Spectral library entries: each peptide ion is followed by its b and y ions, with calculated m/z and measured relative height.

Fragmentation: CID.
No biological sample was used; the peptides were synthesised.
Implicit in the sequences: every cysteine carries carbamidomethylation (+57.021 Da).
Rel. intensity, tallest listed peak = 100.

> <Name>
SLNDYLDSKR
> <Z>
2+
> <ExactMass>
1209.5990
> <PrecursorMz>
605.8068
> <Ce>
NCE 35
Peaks
(175.119, 3) [y1+], (201.123, 8) [b2+], (303.214, 2) [y2+], (315.166, 2) [b3+], (390.246, 23) [y3+], (391.214, 8) [y6++], (430.193, 17) [b4+], (448.727, 4) [y7++], (505.273, 100) [y4+], (562.291, 12) [y9++]
(593.257, 6) [b5+], (618.357, 34) [y5+], (706.341, 4) [b6+], (781.420, 57) [y6+], (821.368, 8) [b7+], (896.447, 27) [y7+], (908.400, 2) [b8+], (1010.490, 40) [y8+], (1036.495, 2) [b9+]

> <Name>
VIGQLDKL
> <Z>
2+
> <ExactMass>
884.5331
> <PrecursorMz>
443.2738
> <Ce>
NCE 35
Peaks
(132.102, 2) [y1+], (213.160, 26) [b2+], (260.197, 3) [y2+], (270.181, 1) [b3+], (375.224, 5) [y3+], (377.727, 3) [b7++], (393.740, 3) [y7++], (398.240, 4) [b4+], (488.308, 7) [y4+], (511.324, 3) [b5+]
(616.366, 2) [y5+], (626.351, 5) [b6+], (673.388, 100) [y6+], (754.446, 13) [b7+], (786.472, 4) [y7+]

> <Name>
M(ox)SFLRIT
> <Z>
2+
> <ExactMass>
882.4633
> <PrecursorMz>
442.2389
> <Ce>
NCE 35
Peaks
(233.150, 18) [y2+], (235.075, 100) [b2+], (251.671, 8) [y4++], (326.168, 25) [b5++], (368.721, 96) [y6++], (382.143, 95) [b3+], (389.251, 66) [y3+], (495.227, 18) [b4+], (502.335, 80) [y4+], (649.403, 65) [y5+]
(651.328, 24) [b5+], (736.435, 13) [y6+], (764.412, 34) [b6+]

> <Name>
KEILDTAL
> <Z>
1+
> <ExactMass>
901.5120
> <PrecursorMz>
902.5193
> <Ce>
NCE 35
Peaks
(258.145, 2) [b2+], (371.229, 7) [b3+], (484.313, 12) [b4+], (532.298, 2) [y5+], (599.340, 38) [b5+], (645.382, 3) [y6+], (700.388, 28) [b6+], (771.425, 100) [b7+], (774.424, 2) [y7+]

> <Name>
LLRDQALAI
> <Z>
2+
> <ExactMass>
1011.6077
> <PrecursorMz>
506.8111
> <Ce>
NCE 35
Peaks
(203.139, 24) [y2+], (227.175, 1) [b2+], (316.223, 3) [y3+], (349.203, 1) [b6++], (383.277, 5) [b3+], (387.260, 1) [y4+], (405.745, 9) [b7++], (441.264, 100) [b8++], (450.269, 1) [y8++], (498.303, 4) [b4+]
(626.362, 4) [b5+], (697.399, 11) [b6+], (786.447, 4) [y7+], (810.483, 57) [b7+], (881.520, 25) [b8+]

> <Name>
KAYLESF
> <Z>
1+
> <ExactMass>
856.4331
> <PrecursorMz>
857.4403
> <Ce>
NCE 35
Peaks
(363.203, 17) [b3+], (382.161, 3) [y3+], (476.287, 34) [b4+], (495.245, 8) [y4+], (605.329, 97) [b5+], (658.308, 18) [y5+], (692.361, 100) [b6+], (729.345, 5) [y6+]

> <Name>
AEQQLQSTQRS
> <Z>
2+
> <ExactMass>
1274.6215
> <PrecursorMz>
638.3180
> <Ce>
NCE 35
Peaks
(201.087, 4) [b2+], (262.151, 11) [y2+], (329.146, 6) [b3+], (353.678, 1) [y6++], (390.210, 16) [y3+], (457.204, 10) [b4+], (491.257, 33) [y4+], (538.278, 37) [y9++], (570.288, 46) [b5+], (578.289, 70) [y5+]
(585.797, 100) [b10++], (698.347, 39) [b6+], (706.348, 52) [y6+], (785.379, 14) [b7+], (819.432, 27) [y7+], (886.427, 4) [b8+], (947.490, 13) [y8+], (1014.485, 10) [b9+], (1075.549, 6) [y9+]

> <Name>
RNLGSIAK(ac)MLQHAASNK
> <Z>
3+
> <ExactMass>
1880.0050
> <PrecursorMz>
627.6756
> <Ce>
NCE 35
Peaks
(210.116, 1) [y4++], (221.132, 4) [b4++], (245.635, 5) [y5++], (261.156, 18) [y2+], (264.648, 1) [b5++], (271.151, 2) [b2+], (314.164, 11) [y6++], (321.190, 1) [b6++], (348.188, 15) [y3+], (378.193, 2) [y7++]
(384.235, 5) [b3+], (419.225, 20) [y4+], (434.735, 28) [y8++], (441.257, 7) [b4+], (441.761, 22) [b8++], (490.262, 31) [y5+], (500.256, 13) [y9++], (507.282, 16) [b9++], (528.289, 16) [b5+], (563.824, 13) [b10++]
(585.308, 23) [y10++], (620.827, 33) [y11++], (641.373, 13) [b6+], (677.369, 4) [y12++], (696.382, 40) [b12++], (712.410, 24) [b7+], (720.885, 6) [y13++], (731.901, 51) [b13++], (749.396, 12) [y14++], (755.379, 35) [y7+]
(767.420, 73) [b14++], (805.938, 5) [y15++], (810.936, 89) [b15++], (862.959, 8) [y16++], (868.464, 100) [y8+], (882.516, 39) [b8+], (999.504, 18) [y9+], (1013.556, 26) [b9+], (1126.640, 11) [b10+], (1169.609, 4) [y10+]
(1240.647, 2) [y11+], (1254.699, 13) [b11+]

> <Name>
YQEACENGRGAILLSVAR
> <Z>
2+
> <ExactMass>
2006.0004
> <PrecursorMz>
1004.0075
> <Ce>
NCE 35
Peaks
(292.129, 2) [b2+], (345.224, 4) [y3+], (421.172, 3) [b3+], (432.257, 13) [y4+], (492.209, 3) [b4+], (528.338, 4) [y10++], (545.341, 13) [y5+], (556.849, 3) [y11++], (613.870, 40) [y12++], (618.757, 2) [b11++]
(652.240, 2) [b5+], (658.425, 21) [y6+], (675.299, 3) [b12++], (678.391, 6) [y13++], (731.841, 2) [b13++], (758.407, 7) [y14++], (771.509, 12) [y7+], (781.282, 3) [b6+], (788.383, 2) [b14++], (793.925, 100) [y15++]
(831.899, 1) [b15++], (842.546, 11) [y8+], (858.446, 17) [y16++], (881.433, 3) [b16++], (895.325, 3) [b7+], (899.567, 42) [y9+], (916.952, 1) [b17++], (922.476, 3) [y17++], (952.346, 2) [b8+], (1108.448, 21) [b9+]
(1112.690, 3) [y11+], (1165.469, 3) [b10+], (1226.733, 5) [y12+], (1236.506, 4) [b11+], (1349.590, 12) [b12+], (1462.674, 9) [b13+], (1575.758, 8) [b14+], (1662.790, 2) [b15+], (1761.859, 3) [b16+], (1832.896, 10) [b17+]

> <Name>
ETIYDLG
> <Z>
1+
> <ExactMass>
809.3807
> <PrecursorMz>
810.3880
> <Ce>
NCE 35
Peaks
(344.182, 4) [b3+], (467.214, 12) [y4+], (507.245, 8) [b4+], (580.298, 5) [y5+], (622.272, 32) [b5+], (735.356, 100) [b6+]